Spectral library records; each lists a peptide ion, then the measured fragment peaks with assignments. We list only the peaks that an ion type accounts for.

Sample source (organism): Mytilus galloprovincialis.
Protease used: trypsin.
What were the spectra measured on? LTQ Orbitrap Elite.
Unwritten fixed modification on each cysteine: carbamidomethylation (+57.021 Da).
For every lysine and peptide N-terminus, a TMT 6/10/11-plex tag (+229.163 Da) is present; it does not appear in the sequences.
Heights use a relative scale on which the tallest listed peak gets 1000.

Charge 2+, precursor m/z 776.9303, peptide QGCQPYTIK
230.1694 / 1000 "whole tag"; 330.2328 / 307 "a1"; 344.1588 / 67 "int. PYT-H2O"; 346.1166 / 66 "int. GCQ"; 358.2271 / 275 "b1";
362.1703 / 111 "int. PYT"; 376.2741 / 425 "y1"; 415.2492 / 133 "b2"; 489.3586 / 150 "y2"; 547.2836 / 283 "a3";
575.2786 / 387 "b3"; 590.4052 / 271 "y3"; 675.3414 / 390 "a4"; 703.3361 / 470 "b4"; 753.4684 / 84 "y4";
850.5200 / 447 "y5"; 935.4521 / 137 "a6"; 963.4529 / 98 "b6"; 1064.4969 / 103 "b7"; 1552.8423 / 109 "parent"
Conf.: confident

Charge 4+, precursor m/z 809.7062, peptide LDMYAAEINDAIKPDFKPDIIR
136.0758 / 446 "imm. Y"; 175.1189 / 405 "y1"; 230.1704 / 1000 "whole tag"; 301.1150 / 98 "int. NDA"; 315.2610 / 106 "a1";
401.2874 / 365 "y3"; 458.2813 / 542 "b2"; 561.3275 / 93 "a3"; 589.3198 / 461 "b3"; 613.3672 / 170 "y5";
717.4168 / 162 "int. KPDF"; 752.3850 / 564 "b4"; 823.4211 / 666 "b5"; 894.4622 / 415 "b6"; 1023.5015 / 448 "b7";
1117.6854 / 278 "y7"; 1329.7710 / 352 "y9"
Conf.: confident

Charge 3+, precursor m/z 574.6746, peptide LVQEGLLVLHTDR
102.0542 / 145 "imm. E"; 110.0709 / 266 "imm. H"; 175.1187 / 312 "y1"; 230.1696 / 658 "whole tag"; 239.1135 / 139 "int. HT";
251.1496 / 151 "int. LH"; 290.1459 / 100 "y2"; 343.2537 / 411 "b1"; 352.1972 / 72 "int. LHT"; 391.1927 / 195 "y3";
442.3211 / 578 "b2"; 510.2411 / 88 "y4-H2O"; 511.2253 / 102 "y4-NH3"; 528.2516 / 283 "y4"; 570.3799 / 489 "b3";
641.3362 / 476 "y5"; 671.4259 / 73 "a4"; 699.4191 / 307 "b4"; 740.4024 / 240 "y6"; 756.4427 / 1000 "b5";
841.5326 / 268 "a6"; 853.4849 / 132 "y7"; 869.5280 / 461 "b6"
Conf.: confident

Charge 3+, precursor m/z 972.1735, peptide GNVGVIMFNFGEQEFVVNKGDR
104.0523 / 113 "imm. M"; 120.0798 / 532 "imm. F"; 175.1177 / 227 "y1"; 230.1685 / 371 "whole tag"; 262.1163 / 143 "int. FN";
287.1901 / 98 "b1"; 373.2379 / 64 "a2"; 393.1565 / 64 "int. MFN"; 401.2324 / 387 "b2"; 472.3036 / 195 "a3";
500.3004 / 114 "b3"; 557.3198 / 763 "b4"; 628.3934 / 513 "a5"; 656.3881 / 1000 "b5"; 741.4755 / 88 "a6";
769.4708 / 969 "b6"; 801.4368 / 112 "y5-NH3"; 900.5100 / 557 "b7"; 917.5264 / 83 "y6"; 1016.5902 / 127 "y7";
1047.5754 / 142 "b8"; 1161.6185 / 172 "b9"; 1163.6693 / 241 "y8"; 1292.7070 / 226 "y9"; 1403.7341 / 137 "y10-NH3";
1420.7527 / 123 "y10"; 1589.7977 / 66 "y12-NH3"; 1606.8110 / 225 "y12"; 1867.9333 / 66 "y14"
Conf.: confident

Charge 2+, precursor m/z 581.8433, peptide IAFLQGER
120.0808 / 151 "imm. F"; 158.0925 / 148 "y1-NH3"; 175.1189 / 367 "y1"; 230.1704 / 1000 "whole tag"; 315.2596 / 261 "a1";
332.1968 / 95 "int. AFL"; 343.2545 / 266 "b1"; 344.1566 / 68 "y3-NH3"; 361.1835 / 76 "y3"; 414.2917 / 376 "b2";
472.2145 / 66 "y4-NH3"; 533.3658 / 110 "a3"; 561.3601 / 535 "b3"; 602.3254 / 101 "y5"; 646.4485 / 68 "a4";
674.4446 / 166 "b4"; 749.3929 / 97 "y6"; 820.4316 / 322 "y7"; 1162.6782 / 199 "parent"
Conf.: confident